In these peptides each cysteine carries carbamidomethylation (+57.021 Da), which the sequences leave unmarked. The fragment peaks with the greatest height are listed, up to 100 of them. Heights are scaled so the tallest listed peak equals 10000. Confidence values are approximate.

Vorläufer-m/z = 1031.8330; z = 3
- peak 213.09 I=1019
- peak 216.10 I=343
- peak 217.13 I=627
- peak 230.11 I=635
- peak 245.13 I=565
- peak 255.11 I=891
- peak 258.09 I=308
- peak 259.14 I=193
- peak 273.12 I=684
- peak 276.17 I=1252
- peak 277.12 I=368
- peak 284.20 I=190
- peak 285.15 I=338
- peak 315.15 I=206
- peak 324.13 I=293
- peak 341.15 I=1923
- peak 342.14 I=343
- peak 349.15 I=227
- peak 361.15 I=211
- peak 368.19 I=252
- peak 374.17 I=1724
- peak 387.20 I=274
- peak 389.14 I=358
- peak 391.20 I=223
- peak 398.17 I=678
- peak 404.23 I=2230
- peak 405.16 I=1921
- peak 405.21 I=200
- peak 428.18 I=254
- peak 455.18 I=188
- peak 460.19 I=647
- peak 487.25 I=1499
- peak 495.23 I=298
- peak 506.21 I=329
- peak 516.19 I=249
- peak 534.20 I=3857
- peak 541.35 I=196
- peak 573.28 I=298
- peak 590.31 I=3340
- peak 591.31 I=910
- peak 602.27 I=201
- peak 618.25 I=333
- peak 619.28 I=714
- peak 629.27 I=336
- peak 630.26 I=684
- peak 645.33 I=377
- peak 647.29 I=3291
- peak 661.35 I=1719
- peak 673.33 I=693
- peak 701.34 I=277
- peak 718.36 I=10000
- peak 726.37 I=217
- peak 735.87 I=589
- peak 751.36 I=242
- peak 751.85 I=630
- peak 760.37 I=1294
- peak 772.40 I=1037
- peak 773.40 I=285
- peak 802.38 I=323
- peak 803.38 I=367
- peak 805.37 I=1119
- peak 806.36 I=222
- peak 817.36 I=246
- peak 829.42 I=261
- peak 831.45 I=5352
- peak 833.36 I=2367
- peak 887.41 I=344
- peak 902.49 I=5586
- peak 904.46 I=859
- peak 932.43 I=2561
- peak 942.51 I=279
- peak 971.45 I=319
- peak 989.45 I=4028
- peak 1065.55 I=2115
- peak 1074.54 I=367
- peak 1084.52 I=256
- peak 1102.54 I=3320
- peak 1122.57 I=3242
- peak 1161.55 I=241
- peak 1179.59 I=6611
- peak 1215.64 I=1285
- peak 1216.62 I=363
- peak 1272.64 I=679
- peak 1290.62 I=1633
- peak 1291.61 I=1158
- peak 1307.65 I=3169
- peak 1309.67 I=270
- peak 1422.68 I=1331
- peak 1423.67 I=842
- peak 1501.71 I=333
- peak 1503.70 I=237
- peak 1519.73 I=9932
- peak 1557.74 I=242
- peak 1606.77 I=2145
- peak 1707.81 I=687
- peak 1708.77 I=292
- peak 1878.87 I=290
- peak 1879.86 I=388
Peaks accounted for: [(276.17, "y2 +TR"), (404.23, "y3 +Q"), (590.31, "y4 +W"), (661.35, "y5 +A"), (718.36, "y6 +G"), (831.45, "y7 +L"), (902.49, "y8 +A"), (1065.55, "y9 +Y"), (1122.57, "y10 +G"), (1179.59, "y11 +G"), (1307.65, "y12 +Q"), (1422.68, "y13 +D"), (1519.73, "y14 +P"), (760.37, "y14²⁺"), (1606.77, "y15 +S"), (1707.81, "y16 +T"), (1878.87, "y18 +GN"), (258.09, "b2 +CP"), (405.16, "b3 +F"), (534.20, "b4 +E"), (647.29, "b5 +I"), (833.36, "b6 +W"), (932.43, "b7 +V"), (989.45, "b8 +G"), (1102.54, "b9 +I"), (1215.64, "b10 +L"), (1272.64, "b11 +G"), (259.14, "y2-NH3"), (387.20, "y3-NH3"), (573.28, "y4-NH3"), (701.34, "y6-NH3"), (1290.62, "y12-NH3"), (645.33, "y12-H2O²⁺"), (1501.71, "y14-H2O"), (751.36, "y14-H2O²⁺"), (751.85, "y14-NH3²⁺"), (516.19, "b4-H2O"), (629.27, "b5-H2O"), (971.45, "b8-H2O"), (1084.52, "b9-H2O"), (1557.74, "b14-NH3"), (506.21, "a4"), (805.37, "a6"), (1074.54, "a9"), (213.09, "internal-PD"), (216.10, "internal-NT"), (217.13, "internal-PF-CO"), (230.11, "internal-QT"), (245.13, "internal-PF"), (255.11, "internal-GNT-H2O"), (273.12, "internal-GNT"), (277.12, "internal-FE"), (284.20, "internal-GIL"), (285.15, "internal-LGN"), (315.15, "internal-WQ"), (341.15, "internal-PDQ"), (349.15, "internal-GGYA"), (374.17, "internal-PFE"), (398.17, "internal-PDQG"), (405.21, "internal-GYAL"), (428.18, "internal-SPDQ"), (487.25, "internal-PFEI"), (618.25, "internal-PDQGGY"), (772.40, "internal-PFEIWV"), (1879.86, "y18 isotope")]
Peptide call: CPFEIWVGILGNTSPDQGGYALGAWQTR
ID confidence: 0.99
PTMs: only the fixed ones | Molecular formula: C140H205N37O41S | Theoretical neutral mass: 3092.4814 Da | Mass error: -1.4 ppm | Matched intensity: 89% | Backbone bonds with an ion: 25 of 27 | Observed mass: 3092.477 Da | Order not fixed by the main ion series: C1-P2, T27-R28

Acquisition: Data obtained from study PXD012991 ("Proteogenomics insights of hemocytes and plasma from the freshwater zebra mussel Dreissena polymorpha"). Source organism: Dreissena polymorpha. Protease used: trypsin. Acquired on Q Exactive.